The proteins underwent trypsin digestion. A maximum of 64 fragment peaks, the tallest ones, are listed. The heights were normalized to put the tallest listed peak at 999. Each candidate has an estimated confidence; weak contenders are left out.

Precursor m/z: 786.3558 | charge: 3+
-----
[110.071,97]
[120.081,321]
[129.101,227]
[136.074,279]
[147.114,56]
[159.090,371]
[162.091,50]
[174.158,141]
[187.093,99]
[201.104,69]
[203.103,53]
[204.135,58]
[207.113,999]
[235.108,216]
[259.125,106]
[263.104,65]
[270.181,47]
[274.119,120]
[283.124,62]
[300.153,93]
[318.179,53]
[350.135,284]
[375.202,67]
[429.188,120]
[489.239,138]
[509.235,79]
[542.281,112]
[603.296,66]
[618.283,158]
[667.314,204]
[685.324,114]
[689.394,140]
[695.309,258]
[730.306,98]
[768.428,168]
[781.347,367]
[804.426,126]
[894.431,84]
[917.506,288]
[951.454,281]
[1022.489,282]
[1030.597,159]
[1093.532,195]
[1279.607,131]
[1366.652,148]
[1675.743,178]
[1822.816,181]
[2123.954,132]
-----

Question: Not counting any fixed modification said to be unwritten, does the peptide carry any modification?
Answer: No reportable modification.

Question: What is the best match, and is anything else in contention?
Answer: SFDWFNGHSWAAGLYENGNGK, 0.90

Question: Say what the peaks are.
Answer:
Imm-H	110.071
Imm-F	120.081
y1-H2O	129.101
Imm-Y	136.074
y1	147.114
Imm-W	159.090
y2	204.135
a2	207.113
b2	235.108
internal-FD	263.104
internal-SW	274.119
y3	318.179
b3	350.135
y4	375.202
y5	489.239
y6	618.283
y7	781.347
y8	894.431
y9	951.454
y10	1022.489
y11	1093.532
y12	1279.607
y13	1366.652

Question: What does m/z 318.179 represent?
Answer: Peak at m/z 318.179, assigned y3: the last 3 residues (NGK), charge 1+.

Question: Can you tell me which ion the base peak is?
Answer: For m/z 207.113, the assignment is a2: the first 2 residues (SF), charge 1+, minus CO.

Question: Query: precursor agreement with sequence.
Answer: With a calculated m/z of 786.3505, the error comes to +6.7 ppm.